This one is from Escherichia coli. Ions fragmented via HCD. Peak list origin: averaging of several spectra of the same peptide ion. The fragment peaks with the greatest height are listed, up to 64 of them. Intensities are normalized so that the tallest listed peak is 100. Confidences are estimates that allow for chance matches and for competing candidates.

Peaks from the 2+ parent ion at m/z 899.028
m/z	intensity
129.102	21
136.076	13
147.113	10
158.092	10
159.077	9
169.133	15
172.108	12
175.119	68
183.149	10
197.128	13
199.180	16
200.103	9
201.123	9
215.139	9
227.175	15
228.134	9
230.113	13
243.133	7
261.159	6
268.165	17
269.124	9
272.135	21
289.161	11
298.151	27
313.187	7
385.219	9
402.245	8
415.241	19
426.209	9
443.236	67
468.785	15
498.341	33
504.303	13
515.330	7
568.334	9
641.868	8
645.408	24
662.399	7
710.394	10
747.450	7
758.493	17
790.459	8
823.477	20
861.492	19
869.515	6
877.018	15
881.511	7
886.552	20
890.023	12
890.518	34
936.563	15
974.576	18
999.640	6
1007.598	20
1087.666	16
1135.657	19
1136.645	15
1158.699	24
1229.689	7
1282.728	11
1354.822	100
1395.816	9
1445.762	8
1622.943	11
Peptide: GATGRPVALLAQFLLNR
Confidence: 0.99
Theoretical neutral mass: 1796.0421 Da; Explained intensity: 76%; Bonds covered: 12 of 16; Taxon: Escherichia coli; Residues the ladder does not order: G1-T3, G4-R5, P6-V7
Annotated peaks: 175.119 (y1), 289.161 (y2), 402.245 (y3), 515.330 (y4), 662.399 (y5), 790.459 (y6), 861.492 (y7), 974.576 (y8), 1087.666 (y9), 1158.699 (y10), 1354.822 (y12), 230.113 (b3), 443.236 (b5), 710.394 (b8), 823.477 (b9), 936.563 (b10), 468.785 (b10^2), 1007.598 (b11), 504.303 (b11^2), 1135.657 (b12), 568.334 (b12^2), 1282.728 (b13), 641.868 (b13^2), 1395.816 (b14), 1622.943 (b16), 158.092 (y1-17), 272.135 (y2-17), 385.219 (y3-17), 747.450 (y13-17^2), 269.124 (b4-18), 426.209 (b5-17), 415.241 (a5), 890.023 (precursor-18^2), 890.518 (precursor-17^2), 159.077 (internal TG), 169.133 (internal PV-28), 172.108 (internal AQ-28), 197.128 (internal PV), 199.180 (internal LL-28), 200.103 (internal AQ), 227.175 (internal LL), 228.134 (internal LN), 261.159 (internal FL), 268.165 (internal PVA), 313.187 (internal LAQ), 1136.645 (b12 isotope)